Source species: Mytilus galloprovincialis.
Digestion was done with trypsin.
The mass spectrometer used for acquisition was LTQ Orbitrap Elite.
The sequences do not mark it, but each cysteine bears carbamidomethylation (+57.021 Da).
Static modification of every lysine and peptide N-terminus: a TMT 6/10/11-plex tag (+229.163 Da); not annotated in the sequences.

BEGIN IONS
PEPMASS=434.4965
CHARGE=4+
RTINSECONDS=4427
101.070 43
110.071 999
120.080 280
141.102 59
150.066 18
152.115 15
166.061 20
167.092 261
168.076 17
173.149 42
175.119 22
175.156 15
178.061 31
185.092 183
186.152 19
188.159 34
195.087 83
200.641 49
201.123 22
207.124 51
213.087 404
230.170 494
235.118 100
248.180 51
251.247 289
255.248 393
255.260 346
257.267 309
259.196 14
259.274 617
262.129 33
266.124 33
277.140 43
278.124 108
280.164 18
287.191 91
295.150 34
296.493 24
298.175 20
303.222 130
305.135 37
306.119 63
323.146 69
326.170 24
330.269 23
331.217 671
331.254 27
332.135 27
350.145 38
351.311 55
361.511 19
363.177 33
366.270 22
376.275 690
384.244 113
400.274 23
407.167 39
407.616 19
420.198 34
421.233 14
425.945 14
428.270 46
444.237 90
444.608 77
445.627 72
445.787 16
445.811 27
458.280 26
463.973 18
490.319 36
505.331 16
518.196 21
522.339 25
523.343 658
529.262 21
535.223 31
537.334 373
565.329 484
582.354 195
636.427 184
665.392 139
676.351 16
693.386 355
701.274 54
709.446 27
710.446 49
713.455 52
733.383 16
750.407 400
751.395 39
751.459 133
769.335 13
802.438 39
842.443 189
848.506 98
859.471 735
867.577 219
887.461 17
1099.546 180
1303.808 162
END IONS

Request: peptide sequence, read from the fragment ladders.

The precursor at m/z 434.4965, charge 4+, has a neutral mass of 1733.957 Da.

The y series goes from the C-terminus, and its starting value is water plus a proton (19.018):
y1 376.275: +357.257 = K(+229.16)
y2 523.343: +147.068 = F
y3 636.427: +113.084 = L/I
y4 751.459: +115.032 = D
y5 848.506: +97.047 = P
Mass difference, last y ion to MH+: 886.46 = a gap of unknown composition

The b series goes from the N-terminus, and its starting value is a proton (1.007):
b1 331.217: +330.210 = T with the terminal +229.16
b2 428.270: +97.053 = P
b3 565.329: +137.059 = H
b4 693.386: +128.057 = Q
b5 750.407: +57.021 = G
b6 887.461: +137.054 = H
b8 1099.546: +212.085 = perhaps D + P (order unknown)
From the end of the b ladder to the whole peptide (MH+, less water): 617.41 = a gap of unknown composition

Matched peptide: TPHQGHPDIFK. Calculated mass: 1733.962 Da. Telling L from I takes more than these masses.

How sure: 0.99
Peak identities:
| m/z | ion |
|---|---|
| 376.275 | y1 |
| 523.343 | y2 |
| 636.427 | y3 |
| 751.459 | y4 |
| 848.506 | y5 |
| 331.217 | b1 |
| 428.270 | b2 |
| 565.329 | b3 |
| 693.386 | b4 |
| 750.407 | b5 |
| 887.461 | b6 |
| 444.237 | b6++ |
| 296.493 | b6+++ |
| 1099.546 | b8 |
| 505.331 | y2-H2O |
| 733.383 | b5-NH3 |
| 303.222 | a1 |
| 400.274 | a2 |
| 537.334 | a3 |
| 665.392 | a4 |
| 859.471 | a6 |
| 167.092 | internal GH-CO |
| 185.092 | internal PD-CO |
| 195.087 | internal GH |
| 207.124 | internal PH-CO |
| 213.087 | internal PD |
| 235.118 | internal PH |
| 266.124 | internal HQ |
| 323.146 | internal HQG |
| 326.170 | internal PDI |
| 350.145 | internal HPD |
| 363.177 | internal PHQ |
| 407.167 | internal GHPD |
| 420.198 | internal PHQG |
| 101.070 | immonium Q |
| 110.071 | immonium H |
| 120.080 | immonium F |
| 230.170 | whole tag |